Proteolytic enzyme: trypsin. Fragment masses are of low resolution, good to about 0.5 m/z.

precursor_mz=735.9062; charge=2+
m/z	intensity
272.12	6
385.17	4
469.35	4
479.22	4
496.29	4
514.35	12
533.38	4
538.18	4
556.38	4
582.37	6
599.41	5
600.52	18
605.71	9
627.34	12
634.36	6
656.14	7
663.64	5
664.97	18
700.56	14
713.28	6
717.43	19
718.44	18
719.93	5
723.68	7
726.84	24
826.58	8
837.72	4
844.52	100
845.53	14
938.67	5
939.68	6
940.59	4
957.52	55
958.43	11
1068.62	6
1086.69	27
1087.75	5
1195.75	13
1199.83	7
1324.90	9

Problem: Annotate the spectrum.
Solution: y_4 533.38 | y_5 634.36 | y_7 844.52 | y_8 957.52 | y_9 1086.69 | y_10 1199.83 | y_10^2+ 600.52 | y_11^2+ 664.97 | y_12^2+ 700.56 | b_3 272.12 | b_4 385.17 | b_5 514.35 | b_6 627.34 | b_8 837.72 | b_9 938.67 | b_11 1195.75 | b_12 1324.90 | y_7-H2O 826.58 | y_8-H2O 939.68 | y_9-H2O 1068.62 | b_5-H2O 496.29 | a_6 599.41 | prec-H2O^2+ 726.84 | y_7 M+1 845.53 | y_8 M+1 958.43 | y_9 M+1 1087.75

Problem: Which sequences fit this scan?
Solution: AAELELPLTKEEK
Confidence in the match: confident, 99%
Alternative assignments: -

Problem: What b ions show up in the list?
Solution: b3, b4, b5, b6, b8, b9, b11 and b12.

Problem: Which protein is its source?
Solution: Peptide deformylase (def, P68826), residues 19 to 31; number of other genes with the same peptide: 2.

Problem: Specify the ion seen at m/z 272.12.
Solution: Ion: b_3. m/z: 272.12. Corresponds to the first 3 residues (AAE), charge 1+.